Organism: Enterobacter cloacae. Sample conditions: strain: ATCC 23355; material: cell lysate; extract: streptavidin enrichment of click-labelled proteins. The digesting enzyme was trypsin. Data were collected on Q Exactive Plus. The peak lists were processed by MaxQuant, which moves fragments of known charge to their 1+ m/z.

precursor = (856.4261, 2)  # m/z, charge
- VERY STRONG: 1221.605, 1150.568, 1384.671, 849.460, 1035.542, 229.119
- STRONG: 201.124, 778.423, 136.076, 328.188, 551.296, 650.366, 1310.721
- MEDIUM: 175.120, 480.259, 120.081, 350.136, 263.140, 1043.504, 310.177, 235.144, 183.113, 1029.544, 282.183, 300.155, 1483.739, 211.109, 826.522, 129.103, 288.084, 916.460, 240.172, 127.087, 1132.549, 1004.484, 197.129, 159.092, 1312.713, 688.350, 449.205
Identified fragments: 175.120 is y1 +R, 480.259 is y4 +SFA, 551.296 is y5 +A, 650.366 is y6 +V, 778.423 is y7 +Q, 849.460 is y8 +A, 1035.542 is y9 +W, 1150.568 is y10 +D, 1221.605 is y11 +A, 1384.671 is y12 +Y, 1483.739 is y13 +V, 229.119 is b2 +EV, 328.188 is b3 +V, 1132.549 is y10-H2O, 211.109 is b2-H2O, 310.177 is b3-H2O, 201.124 is a2, 235.144 is VY-CO internal, 263.140 is VY internal, 350.136 is YAD internal, 449.205 is VYAD internal, 120.081 is imm F, 136.076 is imm Y, 159.092 is imm W
Assignment: EVVYADWAQVASFAR
Certainty: firm, 99%
Modified residues: none; Precursor mass error: +0.6 ppm; Cleavages seen: 11 of 14; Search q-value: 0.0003